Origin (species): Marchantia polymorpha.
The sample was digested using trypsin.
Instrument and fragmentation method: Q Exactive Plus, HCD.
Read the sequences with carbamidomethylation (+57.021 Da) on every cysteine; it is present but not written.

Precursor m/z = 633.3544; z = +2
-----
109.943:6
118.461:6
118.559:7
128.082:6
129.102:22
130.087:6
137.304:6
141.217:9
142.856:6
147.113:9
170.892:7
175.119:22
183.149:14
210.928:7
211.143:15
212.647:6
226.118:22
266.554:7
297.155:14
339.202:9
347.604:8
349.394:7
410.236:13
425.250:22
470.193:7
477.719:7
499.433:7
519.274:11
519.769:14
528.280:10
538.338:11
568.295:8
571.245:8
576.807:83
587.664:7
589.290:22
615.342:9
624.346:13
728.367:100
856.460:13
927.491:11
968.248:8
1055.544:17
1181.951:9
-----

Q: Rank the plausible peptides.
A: IPQAKPEGAQAR
Reliability: firm, 99%
Runners-up: -

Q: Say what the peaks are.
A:
mz,ion
175.119,y1
183.149,a2
211.143,b2
226.118,int(PQ)
297.155,int(PQA)
339.202,b3
410.236,b4
425.250,int(PQAK)
519.274,y10-H2O^2+
519.769,y10-NH3^2+
528.280,y10^2+
538.338,b5
568.295,y11-NH3^2+
576.807,y11^2+
624.346,prec-H2O^2+
728.367,y7
856.460,y8
927.491,y9
1055.544,y10

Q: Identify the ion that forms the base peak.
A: At m/z 728.367: y7, corresponding to the last 7 residues (PEGAQAR), charge 1+.

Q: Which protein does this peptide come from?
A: Rieske domain-containing protein (AXG93_3658s1160, A0A176VKD8), residues 180 to 191 (not unique: other genes encoding it, 1).

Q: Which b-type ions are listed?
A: b2, b3, b4 and b5.

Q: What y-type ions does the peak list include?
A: y1, y7, y8, y9, y10 and y11.